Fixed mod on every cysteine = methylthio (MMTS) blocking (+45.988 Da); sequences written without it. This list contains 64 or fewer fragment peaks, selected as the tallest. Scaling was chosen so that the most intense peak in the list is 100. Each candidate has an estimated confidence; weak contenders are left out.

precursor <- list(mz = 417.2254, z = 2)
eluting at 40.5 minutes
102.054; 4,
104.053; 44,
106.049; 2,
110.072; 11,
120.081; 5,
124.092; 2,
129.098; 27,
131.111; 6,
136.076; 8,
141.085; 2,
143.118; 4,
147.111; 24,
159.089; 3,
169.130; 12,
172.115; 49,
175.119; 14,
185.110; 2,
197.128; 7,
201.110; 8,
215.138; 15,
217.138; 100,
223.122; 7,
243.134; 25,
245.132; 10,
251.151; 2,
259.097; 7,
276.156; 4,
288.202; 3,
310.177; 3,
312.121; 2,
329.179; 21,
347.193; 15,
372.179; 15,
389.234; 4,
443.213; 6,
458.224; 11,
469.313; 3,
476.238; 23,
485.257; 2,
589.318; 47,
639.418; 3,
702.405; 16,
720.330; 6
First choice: MIIEEAK
Conf.: possible
Next best: MLLEEAK (unlikely)
The sequence fits with Ile and with Leu.
Peak annotations for the leading candidate: 217.138 (a2), 589.318 (y5), 104.053 (Imm-M), 243.134 (internal-IE), 147.111 (y1), 476.238 (y4), 329.179 (y3-18), 702.405 (y6), 347.193 (y3), 372.179 (internal-IEE), 215.138 (internal-IE-28), 458.224 (y4-18), 245.132 (b2), 443.213 (internal-IEEA), 102.054 (Imm-E)

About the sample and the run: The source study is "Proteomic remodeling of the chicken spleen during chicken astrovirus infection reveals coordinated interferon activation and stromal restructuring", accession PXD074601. The sample material stems from Gallus gallus. Recorded for this sample: strain: specific-pathogen-free White Leghorn; material: spleen; time: 4 days post-infection. Protein digestion was performed with trypsin. For these measurements the instrument was Q Exactive.